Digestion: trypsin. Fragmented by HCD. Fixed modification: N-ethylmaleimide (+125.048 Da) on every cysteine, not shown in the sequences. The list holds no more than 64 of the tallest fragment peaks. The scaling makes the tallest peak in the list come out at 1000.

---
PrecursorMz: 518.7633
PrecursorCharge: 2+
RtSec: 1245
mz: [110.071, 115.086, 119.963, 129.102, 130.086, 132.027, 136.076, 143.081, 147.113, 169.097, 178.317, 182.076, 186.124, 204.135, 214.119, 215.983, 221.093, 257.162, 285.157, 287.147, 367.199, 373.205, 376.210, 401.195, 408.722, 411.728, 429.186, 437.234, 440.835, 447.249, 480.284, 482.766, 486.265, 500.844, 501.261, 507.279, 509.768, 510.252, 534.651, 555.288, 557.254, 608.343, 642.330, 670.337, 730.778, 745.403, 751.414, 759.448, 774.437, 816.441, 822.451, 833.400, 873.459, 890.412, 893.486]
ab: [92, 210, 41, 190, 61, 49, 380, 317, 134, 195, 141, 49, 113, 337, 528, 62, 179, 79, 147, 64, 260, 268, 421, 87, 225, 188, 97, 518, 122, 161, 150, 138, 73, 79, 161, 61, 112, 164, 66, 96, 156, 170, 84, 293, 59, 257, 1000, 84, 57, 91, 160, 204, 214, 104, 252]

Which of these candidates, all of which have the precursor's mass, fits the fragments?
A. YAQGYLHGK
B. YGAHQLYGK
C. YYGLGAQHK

Select B (YGAHQLYGK). Counting the matched b and y ions gives 6 for A, 17 for B and 4 for C.

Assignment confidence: confident, 99%
Annotated peaks: 147.113 y1+; 204.135 y2+; 367.199 y3+; 480.284 y4+; 608.343 y5+; 745.403 y6+; 373.205 y6++; 816.441 y7+; 408.722 y7++; 873.459 y8+; 437.234 y8++; 221.093 b2+; 429.186 b4+; 557.254 b5+; 670.337 b6+; 833.400 b7+; 890.412 b8+; 129.102 y1-H2O+; 130.086 y1-NH3+; 186.124 y2-H2O+; 401.195 a4+; 509.768 prec-H2O++; 510.252 prec-NH3++; 110.071 immonium H; 136.076 immonium Y